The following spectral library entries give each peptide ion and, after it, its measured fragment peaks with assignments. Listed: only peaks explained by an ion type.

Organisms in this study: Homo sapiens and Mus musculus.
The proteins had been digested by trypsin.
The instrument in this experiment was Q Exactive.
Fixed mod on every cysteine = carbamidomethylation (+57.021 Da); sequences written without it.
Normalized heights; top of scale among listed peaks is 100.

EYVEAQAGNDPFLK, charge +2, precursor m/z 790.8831
136.08(10) = imm(Y)
147.11(9) = y1
201.12(5) = internal VE-28
229.12(18) = internal VE
245.13(6) = internal PF
260.20(14) = y2
265.12(51) = a2
275.10(11) = b2-18
293.11(44) = b2
300.16(5) = internal VEA
358.21(10) = internal PFL
374.17(19) = b3-18
392.18(9) = b3
503.21(11) = b4-18
504.32(100) = y4
861.45(52) = y8
972.48(17) = y9-17
989.51(12) = y9
1060.54(47) = y10
1189.59(29) = y11
How sure: very strong, 99%